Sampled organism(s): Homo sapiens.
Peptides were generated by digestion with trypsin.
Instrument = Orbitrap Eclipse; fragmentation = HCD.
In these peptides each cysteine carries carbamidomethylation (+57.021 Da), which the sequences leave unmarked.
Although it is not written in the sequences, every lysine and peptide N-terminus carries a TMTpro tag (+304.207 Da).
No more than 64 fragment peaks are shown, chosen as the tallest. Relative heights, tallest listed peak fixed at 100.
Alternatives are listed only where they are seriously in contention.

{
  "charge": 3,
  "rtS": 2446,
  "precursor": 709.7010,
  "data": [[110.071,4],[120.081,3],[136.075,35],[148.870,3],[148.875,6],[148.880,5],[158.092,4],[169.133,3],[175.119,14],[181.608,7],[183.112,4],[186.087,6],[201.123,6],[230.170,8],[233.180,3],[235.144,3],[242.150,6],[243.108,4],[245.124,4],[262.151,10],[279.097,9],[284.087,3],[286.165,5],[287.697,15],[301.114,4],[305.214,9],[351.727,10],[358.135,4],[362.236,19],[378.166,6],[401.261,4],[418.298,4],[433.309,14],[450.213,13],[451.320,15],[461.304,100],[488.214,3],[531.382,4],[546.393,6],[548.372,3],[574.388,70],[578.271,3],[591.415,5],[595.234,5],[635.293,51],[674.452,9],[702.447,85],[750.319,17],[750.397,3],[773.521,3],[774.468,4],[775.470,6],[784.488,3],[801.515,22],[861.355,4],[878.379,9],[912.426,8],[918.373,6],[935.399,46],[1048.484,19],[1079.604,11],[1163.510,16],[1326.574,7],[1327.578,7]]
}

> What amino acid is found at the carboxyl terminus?
That is arginine (R).

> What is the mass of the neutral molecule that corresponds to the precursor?
2126.081 Da, from (m/z − 1.00728) × 3.

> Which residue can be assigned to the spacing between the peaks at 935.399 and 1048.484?
A difference of 113.085 is observed; it matches leucine or isoleucine (L/I), residue mass 113.084.

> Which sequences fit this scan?
GVIQVYDLGQDGQGMSR - 99%

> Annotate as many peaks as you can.
  175.12 y1
  262.15 y2
  450.21 y4
  578.27 y5
  635.29 y6
  750.32 y7
  878.38 y8
  935.40 y9
  1048.48 y10
  1163.51 y11
  1326.57 y12
  362.24 b1
  461.30 b2
  574.39 b3
  702.45 b4
  801.52 b5
  1079.60 b7
  158.09 y1-NH3
  245.12 y2-NH3
  861.36 y8-NH3
  918.37 y9-NH3
  784.49 b5-NH3
  433.31 a2
  546.39 a3
  674.45 a4
  773.52 a5
  186.09 int. GQ
  242.15 int. IQ
  243.11 int. GQG
  279.10 int. YD
  301.11 int. GQD
  358.14 int. GQDG
  378.17 int. VYD
  136.08 imm Y
  305.21 intact tag
  1327.58 y12+i

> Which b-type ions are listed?
b1, b2, b3, b4, b5 and b7.

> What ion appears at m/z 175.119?
The identity of the m/z 175.119 peak is y1: the last residue (R), charge 1+.

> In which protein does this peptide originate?
Nuclear pore complex protein Nup155 (NUP155, O75694), residues 298 to 314.

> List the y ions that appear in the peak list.
y1, y2, y4, y5, y6, y7, y8, y9, y10, y11 and y12.